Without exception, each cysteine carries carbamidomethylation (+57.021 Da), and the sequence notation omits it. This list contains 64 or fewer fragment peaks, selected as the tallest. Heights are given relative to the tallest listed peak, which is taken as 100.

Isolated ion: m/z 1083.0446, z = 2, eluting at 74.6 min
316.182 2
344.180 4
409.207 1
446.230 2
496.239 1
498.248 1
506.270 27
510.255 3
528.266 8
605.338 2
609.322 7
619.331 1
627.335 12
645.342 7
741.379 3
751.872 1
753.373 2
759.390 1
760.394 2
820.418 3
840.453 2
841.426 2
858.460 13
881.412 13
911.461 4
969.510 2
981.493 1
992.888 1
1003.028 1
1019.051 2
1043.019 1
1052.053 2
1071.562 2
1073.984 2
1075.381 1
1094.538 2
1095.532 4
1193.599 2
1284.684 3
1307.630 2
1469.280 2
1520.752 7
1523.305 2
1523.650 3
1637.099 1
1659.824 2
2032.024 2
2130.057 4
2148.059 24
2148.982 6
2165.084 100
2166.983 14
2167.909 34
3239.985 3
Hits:
1) TEITTVNVNVNVEM[Oxidation]VPSFR, 99%
PTMs: oxidation on M14
Precursor neutral mass: 2164.075 Da
Identified fragments: 506.27 (y4) | 605.34 (y5 +V) | 881.41 (y7 +EM[Oxidation]) | 1094.54 (y9 +NV) | 1193.60 (y10 +V) | 1307.63 (y11 +N) | 1520.75 (y13 +NV) | 911.46 (y16^2 +TTV) | 344.18 (b3 +TEI) | 645.34 (b6 +TTV) | 759.39 (b7 +N) | 858.46 (b8 +V) | 1071.56 (b10 +NV) | 1284.68 (b12 +NV) | 1659.82 (b15 +EM[Oxidation]V) | 751.87 (y13-H2O^2) | 528.27 (b5-H2O) | 627.34 (b6-H2O) | 741.38 (b7-H2O) | 840.45 (b8-H2O) | 841.43 (b8-NH3) | 316.18 (a3) | 2165.08 (prec)

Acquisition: Proteolytic enzyme: trypsin. Data acquired on timsTOF Pro.